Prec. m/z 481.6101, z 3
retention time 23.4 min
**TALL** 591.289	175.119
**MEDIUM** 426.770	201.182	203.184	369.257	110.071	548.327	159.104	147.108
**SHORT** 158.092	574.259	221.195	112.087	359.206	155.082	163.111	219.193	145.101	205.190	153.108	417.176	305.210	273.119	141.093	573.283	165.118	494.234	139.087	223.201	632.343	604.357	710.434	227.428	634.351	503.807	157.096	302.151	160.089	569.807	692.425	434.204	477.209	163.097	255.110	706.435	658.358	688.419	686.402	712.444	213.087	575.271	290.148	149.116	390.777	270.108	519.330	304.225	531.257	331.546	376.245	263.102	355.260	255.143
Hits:
* [iTRAQ8plex]-K[iTRAQ8plex]DPGFDR	0.99
PTMs: an iTRAQ 8-plex tag on the N-terminus and an iTRAQ 8-plex tag on K1
Formula: C50[13C]14H103N17[15N]2O18
Monoisotopic mass: 1441.8139 Da
Matched intensity: 54%
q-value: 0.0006
Precursor neutral mass: 1441.808 Da
Residues the ladder does not order: none
Fragment ions: {"112.087": "imm(R-NH3)", "155.082": "int. PG", "158.092": "y1-NH3", "175.119": "y1", "213.087": "int. DP", "263.102": "int. FD", "270.108": "int. DPG", "273.119": "y2-NH3", "290.148": "y2", "302.151": "int. PGF", "305.210": "cleaved tag", "369.257": "b1 2+", "417.176": "int. DPGF", "426.770": "b2 2+", "477.209": "y4-NH3", "494.234": "y4", "503.807": "b4 2+", "573.283": "y5-H2O", "574.259": "y5-NH3", "591.289": "y5"}

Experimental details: The specimen is from Capra hircus. Sample details: strain: Anhui white goat; material: ovary; itraq mix: prepubertal and pubertal ovaries. Digestion of the proteins employed trypsin. What were the spectra measured on? Q Exactive HF.